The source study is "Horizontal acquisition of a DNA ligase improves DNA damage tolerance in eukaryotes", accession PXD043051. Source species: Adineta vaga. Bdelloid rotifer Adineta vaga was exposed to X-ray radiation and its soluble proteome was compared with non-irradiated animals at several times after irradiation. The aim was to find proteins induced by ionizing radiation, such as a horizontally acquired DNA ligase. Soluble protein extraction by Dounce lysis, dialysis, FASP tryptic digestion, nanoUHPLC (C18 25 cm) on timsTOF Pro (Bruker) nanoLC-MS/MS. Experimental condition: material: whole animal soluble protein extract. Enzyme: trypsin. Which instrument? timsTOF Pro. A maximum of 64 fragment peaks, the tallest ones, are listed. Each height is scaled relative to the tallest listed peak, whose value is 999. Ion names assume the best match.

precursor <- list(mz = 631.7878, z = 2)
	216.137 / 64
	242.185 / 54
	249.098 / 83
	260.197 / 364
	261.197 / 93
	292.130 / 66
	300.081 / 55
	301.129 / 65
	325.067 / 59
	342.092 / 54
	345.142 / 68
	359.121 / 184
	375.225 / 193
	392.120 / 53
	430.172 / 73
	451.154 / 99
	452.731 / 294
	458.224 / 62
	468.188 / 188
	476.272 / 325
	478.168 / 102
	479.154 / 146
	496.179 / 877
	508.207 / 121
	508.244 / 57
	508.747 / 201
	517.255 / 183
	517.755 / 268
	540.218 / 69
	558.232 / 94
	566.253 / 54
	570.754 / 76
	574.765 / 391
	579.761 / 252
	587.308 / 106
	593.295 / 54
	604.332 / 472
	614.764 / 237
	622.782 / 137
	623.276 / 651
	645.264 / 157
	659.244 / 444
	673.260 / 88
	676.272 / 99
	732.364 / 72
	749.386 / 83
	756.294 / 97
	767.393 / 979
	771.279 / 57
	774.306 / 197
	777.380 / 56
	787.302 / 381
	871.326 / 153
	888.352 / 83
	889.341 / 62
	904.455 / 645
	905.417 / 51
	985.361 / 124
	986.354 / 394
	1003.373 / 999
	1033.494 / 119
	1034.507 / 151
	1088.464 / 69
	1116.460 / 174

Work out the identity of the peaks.
260.197  y2
375.225  y3
476.272  y4
604.332  y5
767.393  y6
904.455  y7
452.731  y7 2+
1033.494  y8
517.255  y8 2+
574.765  y9 2+
359.121  b3
496.179  b4
659.244  b5
787.302  b6
888.352  b7
1003.373  b8
1116.460  b9
242.185  y2-H2O
587.308  y5-NH3
749.386  y6-H2O
508.244  y8-H2O 2+
566.253  y9-NH3 2+
342.092  b3-NH3
478.168  b4-H2O
479.154  b4-NH3
871.326  b7-NH3
985.361  b8-H2O
986.354  b8-NH3
468.188  a4
1088.464  a9
622.782  prec-H2O 2+
623.276  prec-NH3 2+
292.130  int YQ
301.129  int HY
345.142  int QTD
430.172  int EHY
458.224  int QTDL
508.207  int YQTD
558.232  int EHYQ

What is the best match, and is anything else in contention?
1) NDEHYQTDLK	firm, 99%

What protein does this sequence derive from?
Nuclear pore complex protein (EDS130_LOCUS21642, A0A815GIW7, Adineta ricciae), residues 172 to 181.

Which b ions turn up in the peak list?
b3, b4, b5, b6, b7, b8 and b9.

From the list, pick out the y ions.
y2, y3, y4, y5, y6, y7, y8 and y9.